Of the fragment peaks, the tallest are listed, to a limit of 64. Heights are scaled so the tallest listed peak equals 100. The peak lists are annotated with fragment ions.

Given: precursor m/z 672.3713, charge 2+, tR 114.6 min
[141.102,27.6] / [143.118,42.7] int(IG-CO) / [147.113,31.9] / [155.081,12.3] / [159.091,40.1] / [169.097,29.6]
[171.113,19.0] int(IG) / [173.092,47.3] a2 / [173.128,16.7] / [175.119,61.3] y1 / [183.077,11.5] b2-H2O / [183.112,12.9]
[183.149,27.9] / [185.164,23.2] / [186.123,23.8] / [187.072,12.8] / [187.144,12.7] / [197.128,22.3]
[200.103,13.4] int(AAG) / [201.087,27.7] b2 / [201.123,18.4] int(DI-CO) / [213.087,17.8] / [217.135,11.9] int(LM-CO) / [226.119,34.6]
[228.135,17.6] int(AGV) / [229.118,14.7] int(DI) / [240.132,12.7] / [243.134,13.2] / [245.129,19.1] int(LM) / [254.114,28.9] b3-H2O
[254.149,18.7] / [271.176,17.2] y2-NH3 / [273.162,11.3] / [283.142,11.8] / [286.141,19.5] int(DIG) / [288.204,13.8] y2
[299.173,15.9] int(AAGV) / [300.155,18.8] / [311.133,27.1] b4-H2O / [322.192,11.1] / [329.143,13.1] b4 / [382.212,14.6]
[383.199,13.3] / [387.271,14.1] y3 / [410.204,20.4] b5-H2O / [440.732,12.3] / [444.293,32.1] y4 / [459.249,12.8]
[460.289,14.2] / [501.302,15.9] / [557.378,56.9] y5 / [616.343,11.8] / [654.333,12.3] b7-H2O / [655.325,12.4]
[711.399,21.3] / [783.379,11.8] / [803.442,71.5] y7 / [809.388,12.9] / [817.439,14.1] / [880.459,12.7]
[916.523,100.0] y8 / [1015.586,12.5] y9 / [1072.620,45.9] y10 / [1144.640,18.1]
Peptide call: EAAGVLMDIGVIR (prob. 0.99)
Molecular formula: C58H102N16O18S; Calculated mass: 1342.7279 Da; Precursor mass error: +0.1 ppm; Explained intensity: 56%; Backbone bonds with an ion: 10 of 12; Protein match: Taurine ABC-type transporter, periplasmic component (tauA, Q1LJE4); Position in protein: 290-302; Residues the ladder does not order: E1-A2, M7-D8

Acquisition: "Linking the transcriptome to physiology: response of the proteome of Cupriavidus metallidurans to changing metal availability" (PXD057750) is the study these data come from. Species: Cupriavidus metallidurans CH34. The protease here was trypsin. Instrument: Orbitrap Exploris 480 (fragmentation by HCD).